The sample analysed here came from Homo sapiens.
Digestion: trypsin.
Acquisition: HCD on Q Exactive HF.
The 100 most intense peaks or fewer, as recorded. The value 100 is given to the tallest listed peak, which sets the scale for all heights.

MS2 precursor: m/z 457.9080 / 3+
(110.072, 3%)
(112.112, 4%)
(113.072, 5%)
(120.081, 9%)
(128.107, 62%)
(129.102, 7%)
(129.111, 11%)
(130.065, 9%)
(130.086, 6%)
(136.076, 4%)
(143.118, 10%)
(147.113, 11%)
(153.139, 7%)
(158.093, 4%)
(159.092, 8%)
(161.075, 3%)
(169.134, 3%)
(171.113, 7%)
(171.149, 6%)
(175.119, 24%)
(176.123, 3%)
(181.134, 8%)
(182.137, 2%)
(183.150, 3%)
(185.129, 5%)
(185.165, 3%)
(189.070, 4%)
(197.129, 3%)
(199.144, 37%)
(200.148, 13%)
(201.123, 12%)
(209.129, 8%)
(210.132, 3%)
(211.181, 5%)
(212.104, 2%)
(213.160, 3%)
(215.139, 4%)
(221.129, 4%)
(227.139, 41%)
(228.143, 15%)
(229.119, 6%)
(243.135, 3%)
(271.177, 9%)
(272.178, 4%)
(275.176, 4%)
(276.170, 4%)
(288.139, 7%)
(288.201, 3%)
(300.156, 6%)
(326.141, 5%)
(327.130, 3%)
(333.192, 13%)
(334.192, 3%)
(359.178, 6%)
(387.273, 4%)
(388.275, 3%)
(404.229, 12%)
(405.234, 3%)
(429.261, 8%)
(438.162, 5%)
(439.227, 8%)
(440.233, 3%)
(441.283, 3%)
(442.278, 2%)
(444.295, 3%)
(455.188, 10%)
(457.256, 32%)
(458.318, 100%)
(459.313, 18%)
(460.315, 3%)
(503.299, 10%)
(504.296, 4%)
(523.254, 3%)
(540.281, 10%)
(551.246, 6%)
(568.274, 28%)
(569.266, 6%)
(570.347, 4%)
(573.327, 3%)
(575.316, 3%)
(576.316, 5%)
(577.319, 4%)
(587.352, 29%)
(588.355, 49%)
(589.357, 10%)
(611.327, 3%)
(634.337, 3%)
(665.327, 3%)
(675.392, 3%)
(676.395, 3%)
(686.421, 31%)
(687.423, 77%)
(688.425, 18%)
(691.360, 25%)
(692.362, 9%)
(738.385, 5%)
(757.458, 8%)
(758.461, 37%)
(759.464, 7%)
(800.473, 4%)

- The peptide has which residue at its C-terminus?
  K (lysine).

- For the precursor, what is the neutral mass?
  1370.702 Da, the result of (m/z minus 1.00728) times 3.

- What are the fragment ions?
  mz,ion
147.113,y1+ +K
333.192,y2+ +W
404.229,y3+ +A
503.299,y4+ +V
634.337,y5+ +M
691.360,y6+ +G
439.227,b5+
568.274,b6+ +E
738.385,b8+ +IG
129.102,y1-H2O+
130.086,y1-NH3+
551.246,b6-NH3+
183.150,a2+
540.281,a6+
159.092,W immonium
405.234,y3+ iso1
440.233,b5+ iso1
692.362,y6+ iso1

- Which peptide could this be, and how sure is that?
  LPGGNEIGMVAWK [0.99]